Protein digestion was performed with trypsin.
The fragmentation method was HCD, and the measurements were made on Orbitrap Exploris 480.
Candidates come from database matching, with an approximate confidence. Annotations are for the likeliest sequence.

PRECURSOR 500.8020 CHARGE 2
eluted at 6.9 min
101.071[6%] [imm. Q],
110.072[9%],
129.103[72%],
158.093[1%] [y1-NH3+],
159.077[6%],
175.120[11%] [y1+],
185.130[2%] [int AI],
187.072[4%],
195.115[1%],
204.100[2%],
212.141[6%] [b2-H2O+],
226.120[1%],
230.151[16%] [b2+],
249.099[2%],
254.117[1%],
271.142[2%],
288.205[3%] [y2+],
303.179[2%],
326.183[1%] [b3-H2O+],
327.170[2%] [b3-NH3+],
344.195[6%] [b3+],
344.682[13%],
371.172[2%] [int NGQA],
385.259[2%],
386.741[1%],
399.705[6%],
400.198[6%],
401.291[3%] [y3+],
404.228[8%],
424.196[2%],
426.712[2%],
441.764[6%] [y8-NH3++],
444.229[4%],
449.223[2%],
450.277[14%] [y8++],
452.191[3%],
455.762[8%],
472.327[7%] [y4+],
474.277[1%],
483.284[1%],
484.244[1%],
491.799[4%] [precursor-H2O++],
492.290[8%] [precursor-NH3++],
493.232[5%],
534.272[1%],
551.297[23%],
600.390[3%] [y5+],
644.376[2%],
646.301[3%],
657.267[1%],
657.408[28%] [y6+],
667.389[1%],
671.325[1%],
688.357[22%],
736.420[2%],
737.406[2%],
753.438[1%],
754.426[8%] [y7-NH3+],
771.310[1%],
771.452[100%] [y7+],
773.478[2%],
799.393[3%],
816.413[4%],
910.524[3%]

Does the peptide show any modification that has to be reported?
No modification to report.

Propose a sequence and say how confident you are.
TKNGQAILR (0.99)
Probable second peptide in the scan: DAQHFTQR [z=2] - 187.07 b2+ | 303.18 y2+ | 404.23 y3+ | 452.19 b4+ | 551.30 y4+ | 688.36 y5+ | 816.41 y6+